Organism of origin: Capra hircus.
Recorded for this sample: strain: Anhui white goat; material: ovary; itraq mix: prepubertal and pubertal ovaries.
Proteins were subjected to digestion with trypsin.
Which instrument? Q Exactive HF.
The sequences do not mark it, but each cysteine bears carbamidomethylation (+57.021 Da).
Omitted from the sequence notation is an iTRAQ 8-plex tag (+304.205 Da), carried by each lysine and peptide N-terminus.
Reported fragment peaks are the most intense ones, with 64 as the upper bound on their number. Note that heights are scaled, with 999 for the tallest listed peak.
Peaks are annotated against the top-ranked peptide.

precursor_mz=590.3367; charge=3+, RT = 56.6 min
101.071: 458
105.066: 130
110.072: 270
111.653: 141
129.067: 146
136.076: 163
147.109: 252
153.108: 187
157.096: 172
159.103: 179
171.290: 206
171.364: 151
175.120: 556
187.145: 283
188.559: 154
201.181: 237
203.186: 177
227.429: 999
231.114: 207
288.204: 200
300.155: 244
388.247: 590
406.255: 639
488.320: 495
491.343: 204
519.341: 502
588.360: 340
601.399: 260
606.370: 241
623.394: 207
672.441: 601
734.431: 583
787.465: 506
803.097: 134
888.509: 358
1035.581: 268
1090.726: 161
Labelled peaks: 175.12 -> y1+ | 288.20 -> y2+ | 488.32 -> y4+ | 601.40 -> y5+ | 672.44 -> y6+ | 787.47 -> y7+ | 888.51 -> y8+ | 1035.58 -> y9+ | 406.26 -> b1+ | 519.34 -> b2+ | 606.37 -> b3+ | 734.43 -> b4+ | 588.36 -> b3-H2O+ | 491.34 -> a2+ | 300.16 -> DAL internal | 101.07 -> imm. Q
Proposed sequence: TLSQFTDALVTIR
Match probability: 0.99
Elemental formula: C72[13C]7H133N20[15N]O24; Protein match: Protein-serine/threonine kinase (PDK2, A0A452FM72)